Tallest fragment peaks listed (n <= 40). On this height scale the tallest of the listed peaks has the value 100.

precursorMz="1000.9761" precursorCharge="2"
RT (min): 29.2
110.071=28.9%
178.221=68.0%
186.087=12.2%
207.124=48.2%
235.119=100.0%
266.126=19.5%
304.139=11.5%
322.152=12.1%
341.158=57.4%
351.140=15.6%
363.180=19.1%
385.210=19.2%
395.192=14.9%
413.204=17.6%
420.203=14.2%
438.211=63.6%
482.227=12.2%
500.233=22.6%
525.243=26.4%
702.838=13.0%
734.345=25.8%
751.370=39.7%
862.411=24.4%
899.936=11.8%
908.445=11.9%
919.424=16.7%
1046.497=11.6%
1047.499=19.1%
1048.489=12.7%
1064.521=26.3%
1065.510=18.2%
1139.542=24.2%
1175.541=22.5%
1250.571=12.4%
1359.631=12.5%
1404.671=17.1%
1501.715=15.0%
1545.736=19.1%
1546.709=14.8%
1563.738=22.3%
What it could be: {"(pyro)-QTTVSPHQGQQTTVSPHQG": "99%"}
Elemental formula: C83H129N27O31; Theoretical neutral mass: 1999.9348 Da; Mass error: +1.4 ppm; Intensity explained: 87%; Observed mass: 1999.938 Da
Fragment annotation: Imm-H (110.071), y2-H2O (186.087), int. PH-CO (207.124), int. PH (235.119), int. HQ (266.126), int. SPH-H2O (304.139), int. SPH (322.152), y3 (341.158), int. PHQ (363.180), a4 (385.210), b4-H2O (395.192), b4 (413.204), y4-H2O (420.203), y4 (438.211), b5-H2O (482.227), b5 (500.233), y5 (525.243), y13 2+ (702.838), b7 (734.345), y14 2+ (751.370), b8 (862.411), b9 (919.424), b10 (1047.499), y10-H2O (1064.521), y10-NH3 (1065.510), y11 (1139.542), b11 (1175.541), y12-NH3 (1250.571), b13-H2O (1359.631), y13 (1404.671), y14 (1501.715), b15-H2O (1545.736), b15-NH3 (1546.709), b15 (1563.738)

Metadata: Organisms in this study: Hordeum vulgare subsp. vulgare and Komagataella phaffii. No enzymatic digestion preceded the measurement of these peptides. Spectra were recorded on Orbitrap Fusion Lumos using HCD fragmentation.